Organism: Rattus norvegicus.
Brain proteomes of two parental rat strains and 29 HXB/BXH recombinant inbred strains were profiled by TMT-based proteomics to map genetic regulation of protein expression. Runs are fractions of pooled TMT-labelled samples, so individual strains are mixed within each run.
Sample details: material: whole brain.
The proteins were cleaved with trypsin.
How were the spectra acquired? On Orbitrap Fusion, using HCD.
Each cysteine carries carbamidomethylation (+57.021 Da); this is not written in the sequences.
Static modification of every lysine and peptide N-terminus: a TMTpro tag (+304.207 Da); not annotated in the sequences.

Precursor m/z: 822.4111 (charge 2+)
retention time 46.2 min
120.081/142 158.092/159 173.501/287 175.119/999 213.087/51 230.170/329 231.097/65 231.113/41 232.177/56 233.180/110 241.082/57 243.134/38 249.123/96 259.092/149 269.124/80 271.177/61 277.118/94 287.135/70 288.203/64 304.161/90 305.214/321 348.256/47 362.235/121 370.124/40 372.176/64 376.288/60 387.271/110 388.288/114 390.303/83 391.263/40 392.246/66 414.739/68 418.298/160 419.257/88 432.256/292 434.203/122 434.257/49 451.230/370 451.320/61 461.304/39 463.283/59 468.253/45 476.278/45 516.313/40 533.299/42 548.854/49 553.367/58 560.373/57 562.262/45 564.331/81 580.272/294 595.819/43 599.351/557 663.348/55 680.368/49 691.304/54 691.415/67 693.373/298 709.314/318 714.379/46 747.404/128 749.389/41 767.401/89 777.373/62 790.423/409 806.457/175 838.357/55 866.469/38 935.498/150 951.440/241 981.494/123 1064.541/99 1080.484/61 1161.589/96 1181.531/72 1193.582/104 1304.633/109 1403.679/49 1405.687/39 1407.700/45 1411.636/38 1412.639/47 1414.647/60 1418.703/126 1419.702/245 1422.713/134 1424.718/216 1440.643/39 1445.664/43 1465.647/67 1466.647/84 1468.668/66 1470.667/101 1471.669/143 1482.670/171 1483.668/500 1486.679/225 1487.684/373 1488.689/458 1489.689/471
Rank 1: GTTELEEEFER, 0.99
Mods: only the fixed ones | Molecular formula: C64[13C]7H111N15[15N]2O27 | Theoretical neutral mass: 1642.8011 Da | Matched intensity: 34% | Backbone bonds with an ion: 10 of 10 | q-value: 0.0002 | Protein match: Apoptosis-associated tyrosine kinase (Aatk, A0ABK0M0C0) | Neutral mass: 1642.808 Da
Annotation:
175.12  y1
304.16  y2
451.23  y3
580.27  y4
709.31  y5
838.36  y6
951.44  y7
1080.48  y8
1181.53  y9
362.24  b1
463.28  b2
564.33  b3
693.37  b4
806.46  b5
935.50  b6
1064.54  b7
1193.58  b8
158.09  y1-NH3
287.14  y2-NH3
434.20  y3-NH3
562.26  y4-H2O
691.30  y5-H2O
372.18  int. ELE
120.08  immonium F
305.21  tag ion